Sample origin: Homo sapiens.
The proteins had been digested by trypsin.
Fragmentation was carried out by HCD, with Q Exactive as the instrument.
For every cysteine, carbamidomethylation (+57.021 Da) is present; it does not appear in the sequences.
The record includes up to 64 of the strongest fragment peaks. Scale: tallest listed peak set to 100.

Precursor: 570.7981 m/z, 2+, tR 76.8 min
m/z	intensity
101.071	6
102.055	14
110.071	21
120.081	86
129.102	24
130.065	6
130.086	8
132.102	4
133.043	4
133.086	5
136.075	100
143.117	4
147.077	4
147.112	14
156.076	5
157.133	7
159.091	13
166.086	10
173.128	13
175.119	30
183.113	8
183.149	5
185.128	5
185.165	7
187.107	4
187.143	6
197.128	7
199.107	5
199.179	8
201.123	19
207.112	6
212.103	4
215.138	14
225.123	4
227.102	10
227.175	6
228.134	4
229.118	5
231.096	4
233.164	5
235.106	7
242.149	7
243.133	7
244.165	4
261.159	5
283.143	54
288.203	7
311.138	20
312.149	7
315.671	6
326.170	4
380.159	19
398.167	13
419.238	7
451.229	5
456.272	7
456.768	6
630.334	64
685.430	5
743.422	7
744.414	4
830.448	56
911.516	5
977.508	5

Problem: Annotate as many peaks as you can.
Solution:
175.119  y1
419.238  y3
630.334  y5
315.671  y5++
743.422  y6
830.448  y7
977.508  y8
311.138  b2
398.167  b3
380.159  b3-H2O
283.143  a2
173.128  int. SL-CO
183.113  int. SL-H2O
201.123  int. SL
207.112  int. FS-CO
212.103  int. PN
235.106  int. FS
120.081  imm(F)
136.075  imm(Y)

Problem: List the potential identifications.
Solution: YFSLPNPFR [99%]

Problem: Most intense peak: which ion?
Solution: The ion observed at m/z 136.075 is imm(Y). It represents the immonium ion of tyrosine.